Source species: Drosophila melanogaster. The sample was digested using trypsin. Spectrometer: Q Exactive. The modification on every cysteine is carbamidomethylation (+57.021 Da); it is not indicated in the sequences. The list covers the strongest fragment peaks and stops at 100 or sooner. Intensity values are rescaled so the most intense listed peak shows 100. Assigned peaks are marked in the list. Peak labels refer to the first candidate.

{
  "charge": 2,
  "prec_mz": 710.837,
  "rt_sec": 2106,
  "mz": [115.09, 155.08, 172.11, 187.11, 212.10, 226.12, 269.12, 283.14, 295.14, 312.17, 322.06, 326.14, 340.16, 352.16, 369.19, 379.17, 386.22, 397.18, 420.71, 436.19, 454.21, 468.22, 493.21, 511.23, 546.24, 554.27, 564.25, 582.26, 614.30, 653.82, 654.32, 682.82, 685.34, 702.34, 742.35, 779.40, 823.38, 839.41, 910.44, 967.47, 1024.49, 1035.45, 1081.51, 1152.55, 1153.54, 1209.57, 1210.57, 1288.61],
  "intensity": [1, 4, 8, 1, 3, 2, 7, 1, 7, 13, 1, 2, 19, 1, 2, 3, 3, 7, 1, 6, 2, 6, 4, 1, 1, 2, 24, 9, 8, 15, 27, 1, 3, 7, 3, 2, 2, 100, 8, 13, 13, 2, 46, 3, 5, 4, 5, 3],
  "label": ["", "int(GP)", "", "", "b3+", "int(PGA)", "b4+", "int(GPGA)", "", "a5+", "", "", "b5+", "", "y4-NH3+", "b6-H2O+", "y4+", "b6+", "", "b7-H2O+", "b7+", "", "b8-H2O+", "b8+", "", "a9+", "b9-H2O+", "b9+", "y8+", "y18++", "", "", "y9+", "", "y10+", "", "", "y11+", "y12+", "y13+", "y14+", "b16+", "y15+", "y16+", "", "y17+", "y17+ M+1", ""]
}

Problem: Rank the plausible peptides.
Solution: GGPGAGGGAPGAGGGGPGGR
Probability correct: 99%